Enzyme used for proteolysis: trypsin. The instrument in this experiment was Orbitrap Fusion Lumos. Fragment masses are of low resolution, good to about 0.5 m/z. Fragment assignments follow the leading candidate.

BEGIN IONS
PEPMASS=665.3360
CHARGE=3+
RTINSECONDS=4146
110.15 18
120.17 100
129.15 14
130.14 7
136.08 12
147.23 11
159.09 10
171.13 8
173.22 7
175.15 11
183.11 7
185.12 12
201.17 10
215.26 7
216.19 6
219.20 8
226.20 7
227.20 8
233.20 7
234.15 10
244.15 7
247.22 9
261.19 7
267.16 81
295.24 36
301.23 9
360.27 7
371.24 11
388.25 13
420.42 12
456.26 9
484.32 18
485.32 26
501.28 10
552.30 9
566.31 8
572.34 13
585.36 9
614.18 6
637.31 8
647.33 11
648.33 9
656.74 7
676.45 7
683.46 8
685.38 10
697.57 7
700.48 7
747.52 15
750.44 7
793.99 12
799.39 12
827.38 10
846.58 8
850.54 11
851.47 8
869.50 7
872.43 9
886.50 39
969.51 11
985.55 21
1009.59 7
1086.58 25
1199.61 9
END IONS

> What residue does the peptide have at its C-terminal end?
Lysine (K).

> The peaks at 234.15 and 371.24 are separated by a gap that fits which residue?
The difference is 137.09, which corresponds to histidine (H), residue mass 137.06.

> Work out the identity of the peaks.
y1 +K 147.23
y2 +S 234.15
y3 +H 371.24
y4 +N 485.32
y5 +S 572.34
y6 +L 685.38
y7 +N 799.39
y8 +S 886.50
y9 +V 985.55
y10 +T 1086.58
y11 +L 1199.61
y14²⁺ +GNE 750.44
y15²⁺ +S 793.99
y16²⁺ +L 850.54
b2 +FF 295.24
b5 +LSG 552.30
b9 1009.59
y1-H2O 129.15
y8-NH3 869.50
y9-H2O²⁺ 484.32
a2 267.16
immonium H 110.15
immonium F 120.17

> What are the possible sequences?
FFLSGNELTVSNLSNHSK
Probability: 99%
Lower-ranked matches: none in contention

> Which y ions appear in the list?
y1, y2, y3, y4, y5, y6, y7, y8, y9, y10, y11, y14, y15 and y16.

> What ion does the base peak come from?
Assignment for m/z 120.17: immonium F, i.e. the immonium ion of phenylalanine.

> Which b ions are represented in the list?
b2, b5 and b9.